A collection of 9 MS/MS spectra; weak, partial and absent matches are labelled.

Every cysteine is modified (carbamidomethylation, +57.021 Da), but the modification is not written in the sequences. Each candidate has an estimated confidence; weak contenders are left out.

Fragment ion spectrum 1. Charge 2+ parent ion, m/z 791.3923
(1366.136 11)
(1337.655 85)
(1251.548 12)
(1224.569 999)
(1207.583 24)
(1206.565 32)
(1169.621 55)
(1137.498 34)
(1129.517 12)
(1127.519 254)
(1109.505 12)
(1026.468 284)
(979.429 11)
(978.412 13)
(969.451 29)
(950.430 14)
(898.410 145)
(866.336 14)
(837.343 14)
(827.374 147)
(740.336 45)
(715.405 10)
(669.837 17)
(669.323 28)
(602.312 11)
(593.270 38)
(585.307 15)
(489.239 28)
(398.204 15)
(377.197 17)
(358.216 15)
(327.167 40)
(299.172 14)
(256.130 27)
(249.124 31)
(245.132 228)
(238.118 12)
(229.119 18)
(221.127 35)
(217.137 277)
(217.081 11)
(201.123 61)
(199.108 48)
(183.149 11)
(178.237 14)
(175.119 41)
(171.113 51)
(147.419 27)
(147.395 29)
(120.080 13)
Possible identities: no peptide assigned
Precursor neutral mass: 1580.770 Da

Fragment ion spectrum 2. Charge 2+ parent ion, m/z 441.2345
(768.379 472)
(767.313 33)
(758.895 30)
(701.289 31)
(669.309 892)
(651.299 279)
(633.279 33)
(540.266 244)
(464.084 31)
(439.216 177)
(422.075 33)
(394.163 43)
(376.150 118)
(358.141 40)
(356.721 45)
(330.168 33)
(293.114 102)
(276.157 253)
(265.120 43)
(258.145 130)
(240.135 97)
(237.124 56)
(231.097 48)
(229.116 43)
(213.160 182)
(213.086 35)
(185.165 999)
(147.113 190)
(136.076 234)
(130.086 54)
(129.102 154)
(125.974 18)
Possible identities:
1. LVETYEK | almost certain
Precursor neutral mass: 880.454 Da | Order taken from the database: none
Fragment assignments:
- y1-H2O, 129.10
- y1-NH3, 130.09
- imm(Y), 136.08
- y1, 147.11
- a2, 185.17
- int ET-H2O, 213.09
- b2, 213.16
- int VE, 229.12
- int ET, 231.10
- int TY-CO, 237.12
- y2-H2O, 258.15
- int TY, 265.12
- y2, 276.16
- int YE, 293.11
- int VET, 330.17
- int ETY-H2O, 376.15
- int ETY, 394.16
- y3, 439.22
- y4, 540.27
- y5-H2O, 651.30
- y5, 669.31
- y6, 768.38

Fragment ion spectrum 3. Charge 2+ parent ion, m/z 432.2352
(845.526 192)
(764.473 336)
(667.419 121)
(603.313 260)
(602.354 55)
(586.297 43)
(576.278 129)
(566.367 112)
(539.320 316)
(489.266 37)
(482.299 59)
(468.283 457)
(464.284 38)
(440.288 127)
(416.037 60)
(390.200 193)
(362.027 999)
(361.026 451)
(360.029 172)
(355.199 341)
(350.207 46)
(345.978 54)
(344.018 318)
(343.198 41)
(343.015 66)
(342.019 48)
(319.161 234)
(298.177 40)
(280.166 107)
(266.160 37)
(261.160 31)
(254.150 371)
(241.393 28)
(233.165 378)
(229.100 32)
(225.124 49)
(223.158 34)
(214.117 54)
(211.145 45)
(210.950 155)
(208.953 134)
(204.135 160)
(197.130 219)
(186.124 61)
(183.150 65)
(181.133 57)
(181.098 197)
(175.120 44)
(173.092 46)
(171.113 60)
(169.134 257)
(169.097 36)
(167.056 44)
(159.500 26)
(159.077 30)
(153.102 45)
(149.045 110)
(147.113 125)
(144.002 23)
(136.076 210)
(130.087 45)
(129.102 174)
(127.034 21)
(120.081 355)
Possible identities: not identified
Precursor neutral mass: 862.456 Da

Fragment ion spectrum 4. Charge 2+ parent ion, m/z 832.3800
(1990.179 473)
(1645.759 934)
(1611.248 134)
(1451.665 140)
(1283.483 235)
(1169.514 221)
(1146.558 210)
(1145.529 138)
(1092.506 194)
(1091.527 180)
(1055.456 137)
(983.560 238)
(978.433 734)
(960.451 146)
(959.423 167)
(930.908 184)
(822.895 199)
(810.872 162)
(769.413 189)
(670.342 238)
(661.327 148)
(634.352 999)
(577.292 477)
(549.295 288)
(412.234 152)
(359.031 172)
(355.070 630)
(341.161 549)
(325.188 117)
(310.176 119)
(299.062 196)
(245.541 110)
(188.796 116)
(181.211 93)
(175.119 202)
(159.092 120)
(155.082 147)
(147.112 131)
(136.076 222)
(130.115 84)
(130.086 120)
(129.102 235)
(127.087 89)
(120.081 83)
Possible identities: unidentified
Precursor neutral mass: 1662.745 Da

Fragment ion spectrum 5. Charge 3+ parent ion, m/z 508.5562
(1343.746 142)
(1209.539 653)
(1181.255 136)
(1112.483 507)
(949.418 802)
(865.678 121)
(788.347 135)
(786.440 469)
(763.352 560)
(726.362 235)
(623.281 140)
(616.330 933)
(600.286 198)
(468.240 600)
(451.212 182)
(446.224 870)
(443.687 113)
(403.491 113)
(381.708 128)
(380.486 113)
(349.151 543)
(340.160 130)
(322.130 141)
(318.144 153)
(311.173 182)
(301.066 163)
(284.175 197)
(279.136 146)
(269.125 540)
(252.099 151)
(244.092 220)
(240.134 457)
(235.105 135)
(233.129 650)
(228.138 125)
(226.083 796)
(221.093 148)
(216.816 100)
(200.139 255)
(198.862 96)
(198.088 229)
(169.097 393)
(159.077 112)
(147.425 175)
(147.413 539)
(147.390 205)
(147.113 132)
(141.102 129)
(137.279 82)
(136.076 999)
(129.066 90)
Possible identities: no peptide assigned
Precursor neutral mass: 1522.647 Da

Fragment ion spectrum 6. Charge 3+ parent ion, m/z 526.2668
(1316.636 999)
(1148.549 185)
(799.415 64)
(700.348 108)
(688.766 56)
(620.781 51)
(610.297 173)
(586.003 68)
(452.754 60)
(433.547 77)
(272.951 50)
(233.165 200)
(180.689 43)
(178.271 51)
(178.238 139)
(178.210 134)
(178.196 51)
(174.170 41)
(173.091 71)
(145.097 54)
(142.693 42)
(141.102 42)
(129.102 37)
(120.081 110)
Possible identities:
1. KSRGYGGGGYAVYNK | less likely
Precursor neutral mass: 1575.779 Da
Fragment assignments:
- y1-H2O, 129.10
- y11, 1148.55
- b13, 1316.64

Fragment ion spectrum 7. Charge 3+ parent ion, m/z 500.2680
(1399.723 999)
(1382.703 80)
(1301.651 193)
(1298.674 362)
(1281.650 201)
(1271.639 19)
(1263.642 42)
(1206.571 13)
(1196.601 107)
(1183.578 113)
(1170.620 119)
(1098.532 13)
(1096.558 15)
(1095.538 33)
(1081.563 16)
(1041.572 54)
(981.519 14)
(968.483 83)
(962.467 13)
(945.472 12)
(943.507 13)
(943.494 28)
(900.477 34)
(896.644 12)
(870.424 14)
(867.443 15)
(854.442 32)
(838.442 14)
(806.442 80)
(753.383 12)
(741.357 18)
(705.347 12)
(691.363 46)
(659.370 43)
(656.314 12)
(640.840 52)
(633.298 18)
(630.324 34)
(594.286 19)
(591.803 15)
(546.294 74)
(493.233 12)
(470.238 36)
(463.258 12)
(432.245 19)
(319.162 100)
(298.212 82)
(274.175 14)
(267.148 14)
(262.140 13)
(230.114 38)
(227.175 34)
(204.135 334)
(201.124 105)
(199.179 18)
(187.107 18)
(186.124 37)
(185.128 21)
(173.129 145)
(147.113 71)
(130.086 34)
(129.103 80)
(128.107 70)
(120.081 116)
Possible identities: no confident match
Precursor neutral mass: 1497.782 Da

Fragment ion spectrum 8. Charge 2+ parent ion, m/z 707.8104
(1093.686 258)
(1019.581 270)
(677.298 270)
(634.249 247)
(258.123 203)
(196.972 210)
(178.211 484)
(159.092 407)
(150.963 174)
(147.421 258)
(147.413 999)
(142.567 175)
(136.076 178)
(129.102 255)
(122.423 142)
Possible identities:
1. KM(ox)NHYSRM(ox)CR | about even
Precursor neutral mass: 1413.606 Da
Fragment assignments:
- imm(Y), 136.08
- b2-H2O, 258.12

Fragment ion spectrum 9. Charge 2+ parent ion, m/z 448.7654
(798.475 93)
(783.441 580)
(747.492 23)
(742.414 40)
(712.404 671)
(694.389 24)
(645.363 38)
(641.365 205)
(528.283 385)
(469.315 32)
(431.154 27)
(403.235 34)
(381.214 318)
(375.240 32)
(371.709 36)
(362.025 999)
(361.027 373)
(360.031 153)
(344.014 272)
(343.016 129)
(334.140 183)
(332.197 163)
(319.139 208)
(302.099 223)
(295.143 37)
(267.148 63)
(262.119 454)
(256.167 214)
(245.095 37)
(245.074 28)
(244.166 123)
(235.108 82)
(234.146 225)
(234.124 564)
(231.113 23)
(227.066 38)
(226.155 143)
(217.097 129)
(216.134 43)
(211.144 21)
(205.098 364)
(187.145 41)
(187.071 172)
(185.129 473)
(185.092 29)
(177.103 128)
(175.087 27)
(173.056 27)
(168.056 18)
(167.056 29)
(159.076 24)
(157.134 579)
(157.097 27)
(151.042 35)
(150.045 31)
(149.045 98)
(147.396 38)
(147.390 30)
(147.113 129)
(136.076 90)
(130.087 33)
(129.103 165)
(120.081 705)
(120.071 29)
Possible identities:
1. LAALFFSK | almost certain
Taxon: Trichoplusia ni | Precursor neutral mass: 895.516 Da | Order taken from the database: none
Fragment assignments:
- imm(F), 120.08
- y1-H2O, 129.10
- y1-NH3, 130.09
- y1, 147.11
- a2, 157.13
- b2, 185.13
- y2-H2O, 216.13
- int FS-H2O, 217.10
- y2, 234.15
- int FS, 235.11
- b3, 256.17
- int FF-CO, 267.15
- int FF, 295.14
- int ALF, 332.20
- y3, 381.21
- int AALF, 403.24
- y4, 528.28
- y5, 641.37
- y6-H2O, 694.39
- y6, 712.40
- y7, 783.44

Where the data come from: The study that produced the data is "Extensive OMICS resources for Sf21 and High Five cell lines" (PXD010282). The study covers Spodoptera frugiperda and Trichoplusia ni. Protein digestion was performed with trypsin. Fragment peaks have been charge-reduced to 1+ wherever their charge could be determined.